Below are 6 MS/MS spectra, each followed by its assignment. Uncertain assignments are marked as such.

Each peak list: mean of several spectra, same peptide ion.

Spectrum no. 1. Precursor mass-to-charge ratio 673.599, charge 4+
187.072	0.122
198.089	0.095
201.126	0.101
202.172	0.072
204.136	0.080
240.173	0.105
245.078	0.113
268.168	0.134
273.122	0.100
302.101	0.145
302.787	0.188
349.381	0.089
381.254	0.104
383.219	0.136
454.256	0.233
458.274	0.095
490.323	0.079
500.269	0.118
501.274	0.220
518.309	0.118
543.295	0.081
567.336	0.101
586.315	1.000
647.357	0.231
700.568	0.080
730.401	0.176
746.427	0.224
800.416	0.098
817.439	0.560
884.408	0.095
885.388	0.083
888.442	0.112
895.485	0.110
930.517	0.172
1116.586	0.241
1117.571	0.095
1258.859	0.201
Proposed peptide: (cam)-PLLHEVATGSLDEGVDALSYLAHAR [0.98]
Protein match: Type II NADH:quinone oxidoreductase (ndh, P00393)
Protein positions: 49-73
Protein's organism: Escherichia coli
Explained peaks:
187.072	internal-EG
201.126	internal-SL
240.173	a2
245.078	internal-DE
268.168	b2
302.101	internal-DEG
381.254	b3
383.219	y3
454.256	y4
490.323	a4
501.274	y9++
518.309	b4
567.336	y5
647.357	b5
730.401	y6
746.427	b6
800.416	y7-NH3
930.517	y8
1116.586	y10
1117.571	y10 iso1

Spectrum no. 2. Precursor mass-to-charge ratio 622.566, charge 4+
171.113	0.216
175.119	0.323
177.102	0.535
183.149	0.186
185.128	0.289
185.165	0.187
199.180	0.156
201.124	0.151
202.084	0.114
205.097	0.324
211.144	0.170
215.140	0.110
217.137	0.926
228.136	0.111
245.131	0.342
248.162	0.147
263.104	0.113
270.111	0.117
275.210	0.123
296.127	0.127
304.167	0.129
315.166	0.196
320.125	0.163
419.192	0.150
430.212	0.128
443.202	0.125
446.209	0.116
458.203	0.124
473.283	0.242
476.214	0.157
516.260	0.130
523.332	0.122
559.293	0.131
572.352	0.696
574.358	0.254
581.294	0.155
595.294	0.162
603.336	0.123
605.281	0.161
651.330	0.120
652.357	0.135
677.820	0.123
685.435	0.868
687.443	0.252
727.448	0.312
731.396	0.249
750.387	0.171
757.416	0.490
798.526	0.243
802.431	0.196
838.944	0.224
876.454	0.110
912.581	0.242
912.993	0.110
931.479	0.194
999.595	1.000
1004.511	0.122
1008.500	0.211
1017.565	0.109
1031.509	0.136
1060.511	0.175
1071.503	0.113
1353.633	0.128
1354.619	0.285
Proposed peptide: GFDGSTVFYPLTHNLHQ(deam)NGILR [0.65]; alternatively GFDGSTVFYPLTHN(deam)LHQNGILR [0.20]; alternatively something unlisted [0.15]
Same sequence; the site is what is uncertain.
Explained peaks (first sequence):
175.119	y1
177.102	a2
205.097	b2
320.125	b3
572.352	y5
757.416	y13++
838.944	y14++

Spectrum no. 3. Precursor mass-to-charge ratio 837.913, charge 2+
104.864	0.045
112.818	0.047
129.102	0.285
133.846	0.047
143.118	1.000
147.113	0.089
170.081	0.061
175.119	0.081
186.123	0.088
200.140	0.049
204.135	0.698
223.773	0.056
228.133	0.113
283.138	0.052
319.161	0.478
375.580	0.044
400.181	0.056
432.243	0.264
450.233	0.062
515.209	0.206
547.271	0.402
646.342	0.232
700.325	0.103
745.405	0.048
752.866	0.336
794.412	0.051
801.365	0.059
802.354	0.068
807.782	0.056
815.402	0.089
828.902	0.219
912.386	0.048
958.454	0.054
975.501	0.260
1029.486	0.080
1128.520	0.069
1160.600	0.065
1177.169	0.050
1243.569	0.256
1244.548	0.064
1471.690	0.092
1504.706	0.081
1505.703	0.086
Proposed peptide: (cam)-LGGDDGKTEVVDIDGK [0.95]
Protein match: Flagellin (fliC, P04949)
Protein positions: 361-376
Protein's organism: Escherichia coli
Explained peaks:
129.102	y1-H2O
143.118	a1
147.113	y1
186.123	y2-H2O
200.140	a2
204.135	y2
228.133	b2
319.161	y3
400.181	b4
432.243	y4
515.209	b5
547.271	y5
646.342	y6
700.325	b7
745.405	y7
752.866	y15++
801.365	b8
828.902	prec-H2O++
912.386	b9-H2O
958.454	y9-NH3
975.501	y9
1029.486	b10
1160.600	y11
1243.569	b12
1471.690	b14
1504.706	y15
1505.703	y15 iso1

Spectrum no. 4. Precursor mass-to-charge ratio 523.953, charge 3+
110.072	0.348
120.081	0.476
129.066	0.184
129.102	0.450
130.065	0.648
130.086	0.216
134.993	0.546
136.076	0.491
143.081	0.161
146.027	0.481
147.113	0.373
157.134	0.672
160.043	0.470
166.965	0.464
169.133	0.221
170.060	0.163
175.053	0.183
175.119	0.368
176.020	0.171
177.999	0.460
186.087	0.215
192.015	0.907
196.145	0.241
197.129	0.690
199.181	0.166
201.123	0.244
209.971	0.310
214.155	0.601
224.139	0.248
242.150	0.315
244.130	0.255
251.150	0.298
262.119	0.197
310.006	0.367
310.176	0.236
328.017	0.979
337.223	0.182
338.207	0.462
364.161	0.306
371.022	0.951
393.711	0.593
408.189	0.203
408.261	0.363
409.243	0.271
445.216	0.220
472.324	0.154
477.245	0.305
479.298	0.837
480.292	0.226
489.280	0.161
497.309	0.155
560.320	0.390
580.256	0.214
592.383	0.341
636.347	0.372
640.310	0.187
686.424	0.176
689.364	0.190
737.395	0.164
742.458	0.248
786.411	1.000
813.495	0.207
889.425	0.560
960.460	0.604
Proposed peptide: QLLAALACPEHLYK [0.99]
Protein match: NH(3)-dependent NAD(+) synthetase (nadE, P18843)
Protein positions: 194-207
Protein's organism: Escherichia coli
Explained peaks:
110.072	imm. H
129.102	y1-H2O
130.086	y1-NH3
136.076	imm. Y
147.113	y1
214.155	a2
224.139	b2-H2O
242.150	b2
310.176	y2
337.223	b3-H2O
338.207	b3-NH3
364.161	internal-PEH
393.711	y6++
408.261	b4-H2O
409.243	b4-NH3
445.216	y7++
477.245	internal-PEHL
479.298	b5-H2O
497.309	b5
560.320	y4
592.383	b6-H2O
640.310	internal-PEHLY
689.364	y5
786.411	y6
889.425	y7
960.460	y8

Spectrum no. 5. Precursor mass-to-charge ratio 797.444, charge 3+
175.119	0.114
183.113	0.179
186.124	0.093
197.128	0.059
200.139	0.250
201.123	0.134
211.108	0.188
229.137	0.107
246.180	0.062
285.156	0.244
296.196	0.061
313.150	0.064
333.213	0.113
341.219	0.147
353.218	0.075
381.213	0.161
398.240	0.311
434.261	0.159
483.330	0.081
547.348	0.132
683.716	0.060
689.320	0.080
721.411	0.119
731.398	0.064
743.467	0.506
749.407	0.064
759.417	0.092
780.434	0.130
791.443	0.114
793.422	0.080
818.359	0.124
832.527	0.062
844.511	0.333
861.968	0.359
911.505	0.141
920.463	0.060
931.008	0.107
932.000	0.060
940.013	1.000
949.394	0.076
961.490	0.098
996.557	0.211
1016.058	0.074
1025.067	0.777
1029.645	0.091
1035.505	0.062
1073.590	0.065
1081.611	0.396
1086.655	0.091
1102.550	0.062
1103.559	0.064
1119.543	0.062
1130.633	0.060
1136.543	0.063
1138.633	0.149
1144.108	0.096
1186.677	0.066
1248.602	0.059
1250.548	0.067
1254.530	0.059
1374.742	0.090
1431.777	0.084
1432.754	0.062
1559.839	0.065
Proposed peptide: INLGIGVYKDETGK(cm)TPVLTSVK [0.90]
Protein match: Aspartate aminotransferase (aspC, P00509)
Protein positions: 29-50
Protein's organism: Escherichia coli
Explained peaks:
200.139	a2
211.108	b2-NH3
246.180	y2
285.156	internal-NLG
333.213	y3
341.219	b3
381.213	b4-NH3
398.240	b4
434.261	y4
547.348	y5
743.467	y7
791.443	prec-H2O+++
844.511	y8
1073.590	b10
1432.754	y13

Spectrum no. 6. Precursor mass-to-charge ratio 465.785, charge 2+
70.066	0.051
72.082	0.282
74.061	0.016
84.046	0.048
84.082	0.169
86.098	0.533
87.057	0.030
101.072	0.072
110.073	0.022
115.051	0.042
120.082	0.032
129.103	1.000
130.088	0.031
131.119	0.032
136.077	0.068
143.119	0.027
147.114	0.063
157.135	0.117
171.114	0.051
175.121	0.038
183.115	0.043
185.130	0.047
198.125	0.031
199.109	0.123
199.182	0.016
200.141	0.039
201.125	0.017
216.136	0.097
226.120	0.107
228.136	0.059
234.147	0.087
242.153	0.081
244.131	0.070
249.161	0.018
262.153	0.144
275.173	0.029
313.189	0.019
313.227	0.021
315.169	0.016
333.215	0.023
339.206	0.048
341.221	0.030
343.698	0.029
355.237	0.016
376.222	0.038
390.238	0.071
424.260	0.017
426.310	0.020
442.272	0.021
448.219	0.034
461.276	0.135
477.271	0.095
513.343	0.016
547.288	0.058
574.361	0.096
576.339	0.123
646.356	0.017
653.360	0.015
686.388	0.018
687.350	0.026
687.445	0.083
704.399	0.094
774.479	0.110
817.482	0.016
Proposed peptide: (cam)-VSLIAGVSK [0.99]
Protein match: Alanine--tRNA ligase (alaS, P00957)
Protein positions: 812-820
Protein's organism: Escherichia coli
Explained peaks:
72.082	imm. V
84.082	imm. K-NH3
86.098	imm. L/I
129.103	a1
130.088	y1-NH3
147.114	y1
157.135	internal-IA-CO
183.115	internal-SL-H2O
185.130	internal-IA
201.125	internal-SL
216.136	a2
226.120	b2-H2O
228.136	internal-AGV
234.147	y2
242.153	internal-IAG
244.131	b2
315.169	internal-AGVS
333.215	y3
339.206	b3-H2O
341.221	internal-IAGV
355.237	internal-LIAG
390.238	y4
461.276	y5
574.361	y6
687.445	y7
774.479	y8

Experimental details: Origin (species): Escherichia coli. MS2 fragmentation method: HCD.